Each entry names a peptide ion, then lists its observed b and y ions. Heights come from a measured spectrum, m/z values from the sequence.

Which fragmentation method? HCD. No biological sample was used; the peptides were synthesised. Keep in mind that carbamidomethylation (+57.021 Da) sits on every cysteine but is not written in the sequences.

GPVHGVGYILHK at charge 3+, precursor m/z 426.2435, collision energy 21
155.081 29 b2
255.674 29 y4(2+)
274.153 14 b6(2+)
284.172 29 y2
337.205 14 y5(2+)
365.716 43 y6(2+)
384.195 29 b8(2+)
397.256 86 y3
443.761 29 y8(2+)
510.340 71 y4
512.290 100 y9(2+)
547.299 29 b6
561.825 86 y10(2+)
565.809 14 b11(2+)
604.320 29 b7
730.425 29 y6
767.383 43 b8

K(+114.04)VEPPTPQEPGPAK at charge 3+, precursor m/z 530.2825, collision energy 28
147.113 6 y1
235.142 3 y5(2+)
284.658 7 b4(2+)
315.203 3 y3
333.184 6 b5(2+)
342.214 7 b2
372.224 3 y4
383.708 8 b6(2+)
412.219 100 y8(2+)
469.277 49 y5
471.256 38 b3
511.269 1 y10(2+)
559.796 9 y11(2+)
568.309 41 b4
598.320 17 y6
665.362 1 b5
726.378 15 y7
766.409 43 b6
823.431 87 y8
924.479 3 y9
1021.531 2 y10

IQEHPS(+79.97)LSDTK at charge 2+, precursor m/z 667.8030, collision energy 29
147.113 24 y1
242.150 29 b2
248.160 100 y2
363.187 7 y3
371.193 19 b3
450.219 6 y4
508.251 51 b4
547.232 10 y9(2+)
563.304 10 y5
611.261 9 y10(2+)
827.355 22 y7
964.414 11 y8
1087.446 30 b9
1093.456 9 y9

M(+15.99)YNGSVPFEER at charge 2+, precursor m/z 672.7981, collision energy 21
175.119 2 y1
304.162 6 y2
311.106 27 b2
425.149 11 b3
433.204 3 y3
482.170 7 b4
569.202 5 b5
580.273 3 y4
668.271 20 b6
677.325 100 y5
776.394 12 y6
863.426 8 y7
920.447 25 y8
1034.490 32 y9
1041.435 1 b9
1197.553 3 y10

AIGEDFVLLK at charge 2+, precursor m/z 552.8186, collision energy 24
147.113 2 y1
185.128 30 b2
242.150 3 b3
260.197 2 y2
371.193 2 b4
373.281 3 y3
517.300 8 y9(2+)
619.418 3 y5
734.445 8 y6
863.487 4 y7
920.509 100 y8

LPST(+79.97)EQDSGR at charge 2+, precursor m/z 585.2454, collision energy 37
175.119 12 y1
211.144 30 b2
232.140 9 y2
281.633 3 y5(2+)
298.176 13 b3
319.172 95 y3
346.154 3 y6(2+)
434.199 43 y4
528.703 100 y9(2+)
562.258 90 y5
691.301 83 y6
851.318 3 b7
872.315 4 y7
959.347 25 y8
1056.399 7 y9

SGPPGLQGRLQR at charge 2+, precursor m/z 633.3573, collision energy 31
145.061 4 b2
175.119 78 y1
242.114 27 b3
303.178 7 y2
339.166 7 b4
396.188 4 b5
416.262 13 y3
509.272 13 b6
512.804 9 y9(2+)
561.331 100 y10(2+)
572.363 4 y4
589.841 22 y11(2+)
629.384 4 y5
637.330 4 b7
757.443 4 y6
850.453 11 b9
927.548 7 y8
963.537 7 b10
1024.601 22 y9
1091.596 53 b11

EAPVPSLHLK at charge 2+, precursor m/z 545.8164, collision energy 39
147.113 5 y1
201.087 11 b2
260.197 5 y2
298.140 5 b3
347.716 17 y6(2+)
397.256 20 y3
510.340 7 y4
597.372 12 y5
694.425 100 y6
793.493 6 y7
890.546 7 y8

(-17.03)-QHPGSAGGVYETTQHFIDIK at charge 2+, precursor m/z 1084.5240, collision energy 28
147.113 6 y1
249.098 23 b2
260.197 27 y2
346.151 3 b3
375.224 26 y3
403.172 11 b4
488.308 16 y4
490.204 11 b5
561.242 13 b6
618.263 9 b7
635.376 15 y5
675.284 12 b8
747.385 4 y12(2+)
767.339 9 b15(2+)
772.435 18 y6
774.353 28 b9
804.407 2 y14(2+)
840.874 14 b16(2+)
883.441 4 y16(2+)
897.416 9 b17(2+)
900.494 5 y7
937.416 12 b10
954.929 85 b18(2+)
960.479 100 y18(2+)
1001.541 7 y8
1011.471 25 b19(2+)
1066.459 14 b11
1102.589 14 y9
1167.506 3 b12
1231.632 10 y10
1394.695 23 y11
1493.763 3 y12
1533.672 6 b15
1550.785 6 y13
1607.806 12 y14
1680.740 6 b16
1822.897 3 y17